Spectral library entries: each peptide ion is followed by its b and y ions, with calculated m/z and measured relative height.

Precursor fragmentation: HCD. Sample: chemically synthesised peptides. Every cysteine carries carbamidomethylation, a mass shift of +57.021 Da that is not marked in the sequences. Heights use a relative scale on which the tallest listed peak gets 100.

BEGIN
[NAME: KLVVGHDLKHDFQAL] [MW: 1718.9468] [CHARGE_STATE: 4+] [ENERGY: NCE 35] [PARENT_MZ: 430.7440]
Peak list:
• 132.102: I = 100 <y1>
• 463.926: I = 20 <b12+++>
• 203.139: I = 19 <y2>
• 375.219: I = 16 <b7++>
• 341.255: I = 15 <b3>
• 242.186: I = 12 <b2>
• 695.385: I = 11 <b12++>
• 621.851: I = 8 <b11++>
• 497.345: I = 7 <b5>
• 749.430: I = 6 <b7>
• 317.705: I = 6 <b6++>
• 440.323: I = 5 <b4>
• 414.903: I = 5 <b11+++>
• 862.515: I = 4 <b8>
• 431.761: I = 3 <b8++>
• 506.612: I = 3 <b13+++>
• 759.415: I = 2 <b13++>
• 486.269: I = 2 <y8++>
• 634.404: I = 2 <b6>
• 564.338: I = 2 <b10++>
END

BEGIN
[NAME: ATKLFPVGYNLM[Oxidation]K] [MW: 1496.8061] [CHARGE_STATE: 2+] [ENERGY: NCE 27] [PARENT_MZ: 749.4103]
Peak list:
• 937.481: I = 100 <y8>
• 414.271: I = 52 <b4>
• 1084.550: I = 45 <y9>
• 561.340: I = 43 <b5>
• 301.187: I = 19 <b3>
• 1197.634: I = 16 <y10>
• 741.360: I = 15 <y6>
• 663.368: I = 12 <y11++>
• 147.113: I = 7 <y1>
• 521.275: I = 6 <y4>
• 294.148: I = 6 <y2>
• 840.428: I = 4 <y7>
• 173.092: I = 3 <b2>
• 684.339: I = 3 <y5>
• 713.892: I = 3 <y12++>
• 407.232: I = 2 <y3>
• 757.461: I = 2 <b7>
• 469.244: I = 2 <y8++>
• 1091.588: I = 2 <b10>
• 1351.708: I = 2 <b12>
• 1204.672: I = 1 <b11>
• 542.778: I = 1 <y9++>
• 977.545: I = 1 <b9>
• 1325.729: I = 1 <y11>
• 658.392: I = 1 <b6>
• 602.840: I = 1 <b11++>
• 676.358: I = 1 <b12++>
• 546.298: I = 1 <b10++>
END

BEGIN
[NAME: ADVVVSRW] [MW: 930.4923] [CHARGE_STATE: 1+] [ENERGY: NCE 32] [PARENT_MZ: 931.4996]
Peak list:
• 745.436: I = 100 <y6>
• 385.208: I = 20 <b4>
• 286.140: I = 18 <b3>
• 727.410: I = 11 <b7>
• 484.277: I = 5 <b5>
• 448.230: I = 3 <y3>
• 361.198: I = 2 <y2>
• 646.367: I = 2 <y5>
• 547.299: I = 1 <y4>
• 571.309: I = 1 <b6>
END

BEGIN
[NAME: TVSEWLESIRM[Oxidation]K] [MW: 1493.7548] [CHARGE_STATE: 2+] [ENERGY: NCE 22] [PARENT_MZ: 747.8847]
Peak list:
• 647.827: I = 100 <y10++>
• 1294.646: I = 36 <y10>
• 779.408: I = 35 <y6>
• 650.365: I = 34 <y5>
• 892.492: I = 33 <y7>
• 201.123: I = 24 <b2>
• 1078.571: I = 22 <y8>
• 450.249: I = 20 <y3>
• 1201.621: I = 10 <b10>
• 845.404: I = 9 <b7>
• 603.277: I = 8 <b5>
• 147.113: I = 7 <y1>
• 417.198: I = 7 <b4>
• 294.148: I = 7 <y2>
END

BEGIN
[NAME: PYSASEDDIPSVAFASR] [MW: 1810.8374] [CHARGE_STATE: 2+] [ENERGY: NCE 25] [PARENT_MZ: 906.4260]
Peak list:
• 834.447: I = 100 <y8>
• 978.405: I = 23 <b9>
• 1393.659: I = 22 <y13>
• 1177.585: I = 19 <y11>
• 1551.729: I = 19 <y15>
• 865.321: I = 19 <b8>
• 947.531: I = 17 <y9>
• 551.294: I = 16 <y5>
• 261.123: I = 16 <b2>
• 348.155: I = 14 <b3>
• 1306.627: I = 13 <y12>
• 1062.558: I = 11 <y10>
• 750.294: I = 10 <b7>
• 1464.697: I = 9 <y14>
• 419.193: I = 8 <b4>
• 333.188: I = 7 <y3>
• 480.257: I = 7 <y4>
• 635.267: I = 7 <b6>
• 506.225: I = 5 <b5>
• 737.394: I = 4 <y7>
• 262.151: I = 4 <y2>
• 857.900: I = 3 <y16++>
• 1261.558: I = 3 <b12>
• 650.362: I = 3 <y6>
• 776.368: I = 3 <y15++>
• 1332.595: I = 2 <b13>
• 175.119: I = 2 <y1>
• 1479.664: I = 2 <b14>
• 1714.792: I = 1 <y16>
END

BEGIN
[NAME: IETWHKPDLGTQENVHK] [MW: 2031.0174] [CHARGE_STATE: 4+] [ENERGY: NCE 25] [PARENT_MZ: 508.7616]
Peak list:
• 597.304: I = 100 <y15+++>
• 640.318: I = 56 <y16+++>
• 504.251: I = 34 <b8++>
• 243.134: I = 28 <b2>
• 619.312: I = 17 <y11++>
• 626.326: I = 12 <y5>
• 501.595: I = 11 <y13+++>
• 563.622: I = 10 <y14+++>
• 751.889: I = 9 <y13++>
• 497.283: I = 8 <y4>
• 413.211: I = 7 <y11+++>
• 629.311: I = 6 <b16+++>
• 455.909: I = 5 <y12+++>
• 513.272: I = 4 <y9++>
• 147.113: I = 4 <y1>
• 639.828: I = 4 <b11++>
• 284.172: I = 4 <y2>
• 703.857: I = 4 <b12++>
• 683.360: I = 4 <y12++>
• 754.384: I = 3 <y6>
• 344.182: I = 3 <b3>
• 249.145: I = 3 <y4++>
• 398.211: I = 3 <b6++>
• 383.240: I = 2 <y3>
• 768.378: I = 2 <b13++>
• 589.304: I = 2 <b10++>
• 456.730: I = 2 <y8++>
• 667.320: I = 2 <b5>
• 912.453: I = 2 <y8>
• 844.929: I = 2 <y14++>
• 795.415: I = 1 <b6>
• 426.887: I = 1 <b11+++>
• 428.220: I = 1 <y7++>
• 313.666: I = 1 <y5++>
• 874.934: I = 1 <b15++>
• 469.574: I = 1 <b12+++>
• 825.400: I = 1 <b14++>
• 377.696: I = 1 <y6++>
• 512.588: I = 1 <b13+++>
• 1237.617: I = 1 <y11>
• 855.432: I = 1 <y7>
• 1007.495: I = 1 <b8>
• 560.793: I = 1 <b9++>
• 1025.537: I = 1 <y9>
• 583.625: I = 1 <b15+++>
END

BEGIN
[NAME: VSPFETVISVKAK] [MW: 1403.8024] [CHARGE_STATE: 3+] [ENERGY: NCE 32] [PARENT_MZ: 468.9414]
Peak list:
• 532.345: I = 100 <y5>
• 645.429: I = 58 <y6>
• 187.108: I = 40 <b2>
• 609.858: I = 36 <y11++>
• 974.588: I = 33 <y9>
• 845.545: I = 30 <y8>
• 346.245: I = 24 <y3>
• 1121.656: I = 20 <y10>
• 445.313: I = 18 <y4>
• 744.498: I = 16 <y7>
• 218.150: I = 13 <y2>
• 323.218: I = 10 <y6++>
• 561.332: I = 10 <y10++>
• 266.676: I = 8 <y5++>
• 147.113: I = 7 <y1>
• 661.319: I = 7 <b6>
• 653.374: I = 7 <y12++>
• 487.798: I = 4 <y9++>
• 423.276: I = 2 <y8++>
• 560.271: I = 2 <b5>
• 223.160: I = 1 <y4++>
• 760.388: I = 1 <b7>
• 431.229: I = 1 <b4>
END

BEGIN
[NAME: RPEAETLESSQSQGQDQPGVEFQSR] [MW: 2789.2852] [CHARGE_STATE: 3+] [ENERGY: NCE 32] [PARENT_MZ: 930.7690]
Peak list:
• 919.463: I = 100 <y8>
• 666.321: I = 40 <y5>
• 926.458: I = 31 <b8>
• 537.278: I = 23 <y4>
• 797.415: I = 19 <b7>
• 822.410: I = 18 <y7>
• 1228.580: I = 18 <b11>
• 460.235: I = 17 <y8++>
• 1347.629: I = 17 <y12>
• 1047.522: I = 16 <y9>
• 1162.549: I = 14 <y10>
• 1013.490: I = 12 <b9>
• 390.210: I = 12 <y3>
• 684.331: I = 11 <b6>
• 1100.522: I = 11 <b10>
• 262.151: I = 10 <y2>
• 1315.612: I = 8 <b12>
• 383.198: I = 7 <y6++>
• 383.204: I = 7 <b3>
• 765.389: I = 7 <y6>
• 1443.671: I = 7 <b13>
• 583.283: I = 6 <b5>
• 658.310: I = 6 <b12++>
• 175.119: I = 6 <y1>
• 1562.719: I = 4 <y14>
• 750.850: I = 4 <b14++>
• 1743.778: I = 4 <b16>
• 507.249: I = 4 <b9++>
• 1290.607: I = 4 <y11>
• 463.733: I = 4 <b8++>
• 1500.693: I = 3 <b14>
• 1628.751: I = 2 <b15>
• 1871.837: I = 2 <b17>
END

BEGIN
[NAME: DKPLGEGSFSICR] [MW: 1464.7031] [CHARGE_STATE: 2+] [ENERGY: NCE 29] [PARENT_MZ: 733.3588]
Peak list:
• 611.798: I = 100 <y11++>
• 1012.452: I = 80 <y9>
• 1222.589: I = 78 <y11>
• 826.388: I = 32 <y7>
• 1125.536: I = 28 <y10>
• 675.845: I = 18 <y12++>
• 955.430: I = 12 <y8>
• 244.129: I = 10 <b2>
• 682.334: I = 9 <y5>
• 769.366: I = 7 <y6>
• 535.266: I = 7 <y4>
• 175.119: I = 6 <y1>
• 335.150: I = 4 <y2>
• 1291.599: I = 2 <b12>
• 563.271: I = 2 <y10++>
• 640.330: I = 1 <b6>
• 341.182: I = 1 <b3>
• 511.287: I = 1 <b5>
END

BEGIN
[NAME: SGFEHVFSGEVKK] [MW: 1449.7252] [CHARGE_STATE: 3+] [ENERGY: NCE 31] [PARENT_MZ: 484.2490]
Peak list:
• 682.354: I = 100 <y12++>
• 653.843: I = 72 <y11++>
• 147.113: I = 67 <y1>
• 794.441: I = 46 <y7>
• 647.372: I = 45 <y6>
• 515.788: I = 43 <y9++>
• 580.309: I = 38 <y10++>
• 145.061: I = 35 <b2>
• 560.340: I = 28 <y5>
• 275.208: I = 26 <y2>
• 657.299: I = 24 <b6>
• 558.231: I = 20 <b5>
• 374.276: I = 19 <y3>
• 893.509: I = 13 <y8>
END

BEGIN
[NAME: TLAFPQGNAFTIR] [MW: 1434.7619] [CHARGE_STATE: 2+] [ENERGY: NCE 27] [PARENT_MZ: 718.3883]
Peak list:
• 1003.532: I = 100 <y9>
• 502.270: I = 63 <y9++>
• 286.176: I = 46 <b3>
• 575.804: I = 24 <y10++>
• 215.139: I = 20 <b2>
• 1221.637: I = 11 <y11>
• 1150.600: I = 10 <y10>
• 778.421: I = 9 <y7>
• 433.245: I = 6 <b4>
• 906.479: I = 6 <y8>
• 389.251: I = 2 <y3>
• 607.356: I = 2 <y5>
• 536.319: I = 1 <y4>
• 721.399: I = 1 <y6>
• 175.119: I = 1 <y1>
• 288.203: I = 1 <y2>
• 453.743: I = 1 <y8++>
• 611.322: I = 1 <y11++>
• 667.864: I = 1 <y12++>
• 829.420: I = 1 <b8>
• 530.297: I = 1 <b5>
• 900.457: I = 1 <b9>
END

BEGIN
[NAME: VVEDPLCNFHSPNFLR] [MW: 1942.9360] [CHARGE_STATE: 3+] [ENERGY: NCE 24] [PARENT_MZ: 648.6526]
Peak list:
• 873.407: I = 100 <y14++>
• 751.372: I = 54 <y12++>
• 808.886: I = 32 <y13++>
• 199.144: I = 28 <b2>
• 922.941: I = 13 <y15++>
• 733.399: I = 3 <y6>
• 443.214: I = 3 <b4>
• 328.187: I = 3 <b3>
• 646.304: I = 3 <y10++>
• 702.846: I = 3 <y11++>
• 870.458: I = 3 <y7>
• 175.119: I = 2 <y1>
• 566.288: I = 1 <y9++>
• 1131.569: I = 1 <y9>
END